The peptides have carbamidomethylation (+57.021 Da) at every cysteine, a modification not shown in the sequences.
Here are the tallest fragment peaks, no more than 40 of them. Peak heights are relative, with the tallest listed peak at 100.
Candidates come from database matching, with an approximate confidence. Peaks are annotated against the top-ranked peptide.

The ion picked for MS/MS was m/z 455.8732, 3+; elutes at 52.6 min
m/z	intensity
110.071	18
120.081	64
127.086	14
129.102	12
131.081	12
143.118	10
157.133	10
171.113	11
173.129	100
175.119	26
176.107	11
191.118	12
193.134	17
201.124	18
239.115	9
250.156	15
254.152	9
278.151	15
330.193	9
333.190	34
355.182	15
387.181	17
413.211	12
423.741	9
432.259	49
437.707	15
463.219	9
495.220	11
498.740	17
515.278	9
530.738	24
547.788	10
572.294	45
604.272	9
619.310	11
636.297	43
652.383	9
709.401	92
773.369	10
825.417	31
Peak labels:
ion	m/z
y1 +R	175.119
y5	636.297
y6++ +H	387.181
y7++ +T	437.707
y8++ +D	495.220
y9++ +A	530.738
y10++ +F	604.272
y4-CH4SO	515.278
y5-CH4SO	572.294
y6-CH4SO++	355.182
y8-CH4SO++	463.219
y9-CH4SO++	498.740
a2	131.081
a3	278.151
Imm-H	110.071
Imm-F	120.081
Peptide call: GTFADTHGWM(ox)AR, 99%
Mods: oxidation on M10; Elemental formula: C59H84N18O18S; Calculated monoisotopic mass: 1364.5932 Da; Share of listed intensity explained: 40%; Residues whose order the peaks leave open: G1-T2, G8-A11

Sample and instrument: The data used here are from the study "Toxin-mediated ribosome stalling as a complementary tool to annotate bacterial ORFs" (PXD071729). The specimen is from Mycobacterium tuberculosis H37Rv. Digestion enzyme: trypsin. The experiment used Orbitrap Eclipse as its mass spectrometer.